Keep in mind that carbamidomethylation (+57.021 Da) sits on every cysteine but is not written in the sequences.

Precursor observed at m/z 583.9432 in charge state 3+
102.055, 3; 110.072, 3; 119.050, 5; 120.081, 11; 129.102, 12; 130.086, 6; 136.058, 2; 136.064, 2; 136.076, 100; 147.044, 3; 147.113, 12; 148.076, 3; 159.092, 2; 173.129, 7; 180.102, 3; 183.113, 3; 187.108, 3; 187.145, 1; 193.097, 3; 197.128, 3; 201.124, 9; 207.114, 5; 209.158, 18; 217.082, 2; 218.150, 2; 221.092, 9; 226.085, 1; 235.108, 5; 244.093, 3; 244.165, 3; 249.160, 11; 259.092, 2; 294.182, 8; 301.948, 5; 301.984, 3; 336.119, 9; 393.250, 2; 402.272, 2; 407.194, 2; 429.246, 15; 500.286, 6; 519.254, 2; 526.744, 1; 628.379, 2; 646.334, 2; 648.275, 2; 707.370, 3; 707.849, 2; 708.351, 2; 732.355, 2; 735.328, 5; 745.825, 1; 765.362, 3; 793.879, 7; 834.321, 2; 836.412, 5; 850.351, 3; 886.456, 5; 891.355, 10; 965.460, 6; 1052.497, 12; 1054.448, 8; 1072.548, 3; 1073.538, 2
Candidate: YGDVNEWEEKAPNAK, probability 99%
Modified residues: none | Chemical formula: C77H112N20O27 | Theoretical neutral mass: 1748.8006 Da | Precursor error: +4.1 ppm | Share of listed intensity explained: 55% | Backbone bonds with an ion: 10 of 14 | Residues whose order the peaks leave open: V4-E6, P12-N13
Annotated peaks:
ion	m/z
y1	147.113
y2	218.150
y4	429.246
y5	500.286
y6	628.379
y8	886.456
y9	1072.548
y12++	707.849
y13++	765.362
y14++	793.879
b2	221.092
b3	336.119
y1-H2O	129.102
y1-NH3	130.086
y2-NH3	201.124
a2	193.097
int. NE-H2O	226.085
int. NE	244.093
int. EE	259.092
imm. E	102.055
imm. Y	136.076
imm. W	159.092
y12++ isotope	708.351
Probably mixed in: LSEEDQAVFK, 2+, precursor 583.29. Ions: y2 294.182, y3 393.250, y6 707.370, y7 836.412, y8 965.460, y9 1052.497

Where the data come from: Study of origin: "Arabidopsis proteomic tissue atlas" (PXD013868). The sample was prepared from Arabidopsis thaliana. Sample details: strain: Columbia-0; genotype: wild type. For digestion, trypsin was used. Mass spectrometer: Q Exactive HF. Fragmentation method: HCD.